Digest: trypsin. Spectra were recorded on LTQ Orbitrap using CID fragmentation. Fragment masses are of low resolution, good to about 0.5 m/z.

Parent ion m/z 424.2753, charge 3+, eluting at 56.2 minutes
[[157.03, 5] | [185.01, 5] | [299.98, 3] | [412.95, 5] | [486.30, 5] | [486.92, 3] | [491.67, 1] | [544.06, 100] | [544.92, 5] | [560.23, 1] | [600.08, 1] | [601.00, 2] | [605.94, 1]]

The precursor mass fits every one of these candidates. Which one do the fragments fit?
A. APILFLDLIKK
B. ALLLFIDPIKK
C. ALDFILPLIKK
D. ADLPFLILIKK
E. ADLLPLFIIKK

Option C: ALDFILPLIKK. Matched fragment ions of the b and y series: 1 for A, 4 for B, 7 for C, 4 for D and 4 for E.

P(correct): 0.99
Ions assigned: 157.03: a2; 185.01: b2; 412.95: y7(2+); 486.30: y8(2+); 544.06: y9(2+); 560.23: b5